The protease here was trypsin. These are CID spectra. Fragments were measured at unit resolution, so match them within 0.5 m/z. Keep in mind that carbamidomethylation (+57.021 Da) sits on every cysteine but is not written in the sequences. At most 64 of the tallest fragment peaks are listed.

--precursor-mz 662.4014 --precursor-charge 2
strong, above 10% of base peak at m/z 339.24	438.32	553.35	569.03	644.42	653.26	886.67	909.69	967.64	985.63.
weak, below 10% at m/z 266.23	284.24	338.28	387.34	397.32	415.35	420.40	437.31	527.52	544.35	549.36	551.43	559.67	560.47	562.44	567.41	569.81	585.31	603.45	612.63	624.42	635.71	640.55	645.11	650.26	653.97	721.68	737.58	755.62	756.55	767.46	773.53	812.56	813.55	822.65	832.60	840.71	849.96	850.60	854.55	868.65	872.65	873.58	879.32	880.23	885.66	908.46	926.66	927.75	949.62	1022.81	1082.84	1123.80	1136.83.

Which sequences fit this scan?
1) LSTISTGLIVPSK[Label:13C(6)15N(2)] (0.99)

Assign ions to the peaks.
mz,ion
553.35,y11-H2O²⁺
339.24,y3
438.32,y4
909.69,y9
653.26,prec-H2O²⁺
985.63,b10
967.64,b10-H2O
886.67,b9
721.68,y7
868.65,b9-H2O
822.65,y8
551.43,y5
1123.80,y11
755.62,b8-H2O
397.32,b4-H2O
284.24,b3-H2O
1022.81,y10
415.35,b4
562.44,y11²⁺
387.34,a4
773.53,b8
603.45,b6

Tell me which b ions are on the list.
b4, b6, b8, b9 and b10.

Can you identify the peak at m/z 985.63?
The ion b10 accounts for m/z 985.63: the first 10 residues (LSTISTGLIV), charge 1+.

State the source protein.
Ribonucleoside-diphosphate reductase (nrdE, A0A0H3KF30), residues 293 to 305.

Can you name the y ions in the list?
y3, y4, y5, y7, y8, y9, y10 and y11.